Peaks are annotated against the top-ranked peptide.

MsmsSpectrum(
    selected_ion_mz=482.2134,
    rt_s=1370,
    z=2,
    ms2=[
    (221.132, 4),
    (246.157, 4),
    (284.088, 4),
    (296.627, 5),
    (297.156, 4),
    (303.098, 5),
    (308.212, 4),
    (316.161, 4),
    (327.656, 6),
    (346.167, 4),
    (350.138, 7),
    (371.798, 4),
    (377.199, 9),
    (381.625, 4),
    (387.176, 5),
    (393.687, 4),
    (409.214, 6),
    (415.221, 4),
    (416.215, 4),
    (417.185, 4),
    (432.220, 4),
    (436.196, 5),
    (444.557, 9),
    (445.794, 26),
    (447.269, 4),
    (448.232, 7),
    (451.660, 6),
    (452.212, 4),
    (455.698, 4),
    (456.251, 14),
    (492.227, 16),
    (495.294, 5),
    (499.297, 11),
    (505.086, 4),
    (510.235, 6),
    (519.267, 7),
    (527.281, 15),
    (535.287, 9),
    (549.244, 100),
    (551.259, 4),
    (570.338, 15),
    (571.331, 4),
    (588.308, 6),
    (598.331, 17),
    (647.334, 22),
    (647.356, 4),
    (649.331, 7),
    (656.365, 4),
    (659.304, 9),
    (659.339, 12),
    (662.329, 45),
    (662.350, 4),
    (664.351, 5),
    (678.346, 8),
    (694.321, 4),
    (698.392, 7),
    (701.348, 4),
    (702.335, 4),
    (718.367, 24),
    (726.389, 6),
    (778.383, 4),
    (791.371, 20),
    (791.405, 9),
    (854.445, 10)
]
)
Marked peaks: 246.157 y2 +AR; 377.199 y3 +M; 492.227 y4 +D; 549.244 y5 +G; 662.329 y6 +L; 791.371 y7 +E; 284.088 b3-H2O
Possible sequences: {"GDELGDMAR": "high, 99%"}
Mods: none
Molecular formula: C37H62N12O16S
Share of listed intensity explained: 33%
Cleavages seen: 6 of 8
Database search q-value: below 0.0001

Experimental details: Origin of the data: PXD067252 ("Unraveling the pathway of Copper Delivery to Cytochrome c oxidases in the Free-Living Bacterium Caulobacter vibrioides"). Source species: Caulobacter vibrioides NA1000. Conditions of this sample: strain: NA1000; material: whole cells. The proteins were cleaved with trypsin. Spectra were acquired on timsTOF Pro.